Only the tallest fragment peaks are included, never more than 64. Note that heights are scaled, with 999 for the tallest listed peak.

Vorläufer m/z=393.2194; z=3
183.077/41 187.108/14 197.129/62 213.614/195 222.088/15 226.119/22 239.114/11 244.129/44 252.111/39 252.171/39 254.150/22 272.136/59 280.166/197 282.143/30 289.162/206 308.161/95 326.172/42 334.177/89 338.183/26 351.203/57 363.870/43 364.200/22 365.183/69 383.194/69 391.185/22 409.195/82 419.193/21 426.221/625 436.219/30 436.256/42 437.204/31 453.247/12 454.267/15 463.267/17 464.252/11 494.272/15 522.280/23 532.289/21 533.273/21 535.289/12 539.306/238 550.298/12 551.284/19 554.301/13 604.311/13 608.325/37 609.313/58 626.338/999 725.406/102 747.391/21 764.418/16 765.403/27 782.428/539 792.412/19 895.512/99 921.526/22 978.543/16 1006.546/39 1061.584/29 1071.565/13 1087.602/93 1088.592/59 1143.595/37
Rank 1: AQT(-h2o)LGVSIHNR
Assignment confidence: good
Modifications: dehydration on T3
Monoisotopic mass: 1176.6364 Da
Precursor mass error: +0.0 ppm
Protein: Nucleoporin NUP82 (NUP82, P40368)
Ion assignments: y5+ = 626.338 | y3+ = 426.221 | y7+ = 782.428 | y4+ = 539.306 | y2+ = 289.162 | y3++ = 213.614 | y6+ = 725.406 | y8+ = 895.512 | y3-NH3+ = 409.195 | internal T(-h2o)L = 197.129 | y2-NH3+ = 272.136 | y10-H2O+ = 1088.592 | y5-NH3+ = 609.313 | internal GVS = 244.129 | b2-NH3+ = 183.077 | internal HN = 252.111 | y5-H2O+ = 608.325 | b5-NH3+ = 436.219 | y7-NH3+ = 765.403 | internal SIH = 338.183 | y4-NH3+ = 522.280 | internal GVS-H2O = 226.119 | internal T(-h2o)LG = 254.150 | y9+ = 978.543 | y7-H2O+ = 764.418 | internal VS = 187.108 | b6-NH3+ = 535.289 | b5+ = 453.247

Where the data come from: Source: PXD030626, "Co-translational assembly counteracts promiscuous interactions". The sample derives from Saccharomyces cerevisiae. The peptides result from digestion with trypsin. MS/MS acquired on Orbitrap Fusion Lumos. Where isotope peaks gave a fragment's charge, it was converted to its singly charged m/z.